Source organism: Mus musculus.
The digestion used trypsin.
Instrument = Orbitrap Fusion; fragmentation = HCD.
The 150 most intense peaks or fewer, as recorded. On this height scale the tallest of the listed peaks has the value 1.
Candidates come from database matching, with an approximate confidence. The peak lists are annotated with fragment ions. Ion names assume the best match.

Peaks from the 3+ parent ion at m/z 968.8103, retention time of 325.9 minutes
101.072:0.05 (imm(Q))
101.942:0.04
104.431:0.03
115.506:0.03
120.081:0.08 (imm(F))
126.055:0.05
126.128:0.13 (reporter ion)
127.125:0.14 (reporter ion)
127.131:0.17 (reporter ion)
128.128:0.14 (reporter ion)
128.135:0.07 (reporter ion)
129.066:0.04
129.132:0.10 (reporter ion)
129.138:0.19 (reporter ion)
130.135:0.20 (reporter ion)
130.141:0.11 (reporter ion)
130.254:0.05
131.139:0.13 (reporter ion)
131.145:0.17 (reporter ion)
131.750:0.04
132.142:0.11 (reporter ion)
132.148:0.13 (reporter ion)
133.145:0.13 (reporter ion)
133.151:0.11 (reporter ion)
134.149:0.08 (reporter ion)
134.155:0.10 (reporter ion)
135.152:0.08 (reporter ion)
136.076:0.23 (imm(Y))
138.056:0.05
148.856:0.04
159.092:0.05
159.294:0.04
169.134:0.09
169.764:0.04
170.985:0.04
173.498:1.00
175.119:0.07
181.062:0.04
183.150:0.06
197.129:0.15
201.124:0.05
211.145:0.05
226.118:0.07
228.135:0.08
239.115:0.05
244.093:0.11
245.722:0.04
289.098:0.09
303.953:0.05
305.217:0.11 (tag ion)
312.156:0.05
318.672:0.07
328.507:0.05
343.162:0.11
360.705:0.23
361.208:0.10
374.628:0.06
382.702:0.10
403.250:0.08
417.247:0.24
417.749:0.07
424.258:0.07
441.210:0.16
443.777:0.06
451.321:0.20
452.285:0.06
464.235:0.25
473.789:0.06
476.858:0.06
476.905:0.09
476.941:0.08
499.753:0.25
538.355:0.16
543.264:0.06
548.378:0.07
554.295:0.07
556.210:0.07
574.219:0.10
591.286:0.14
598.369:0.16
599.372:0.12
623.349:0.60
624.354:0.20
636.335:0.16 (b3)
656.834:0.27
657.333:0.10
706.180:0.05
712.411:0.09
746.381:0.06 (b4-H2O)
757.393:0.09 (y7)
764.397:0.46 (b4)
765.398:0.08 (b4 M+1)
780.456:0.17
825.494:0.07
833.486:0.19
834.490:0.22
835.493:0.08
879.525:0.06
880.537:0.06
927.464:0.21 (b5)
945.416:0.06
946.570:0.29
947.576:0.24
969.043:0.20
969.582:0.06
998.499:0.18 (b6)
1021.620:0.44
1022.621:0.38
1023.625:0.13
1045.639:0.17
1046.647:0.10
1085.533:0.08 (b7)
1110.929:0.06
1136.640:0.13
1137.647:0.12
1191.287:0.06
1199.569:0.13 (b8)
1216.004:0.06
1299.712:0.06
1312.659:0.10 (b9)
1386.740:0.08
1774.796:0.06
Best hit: [+304.2071]-EMAQYASNITSVLC[+57.0215]QFPSQQIAN
Confidence: 0.90
Error: -0.9 ppm | Species: Mus musculus | Precursor neutral mass: 2903.409 Da | Order taken from the database: E1-A3, T10-F16, P17-N23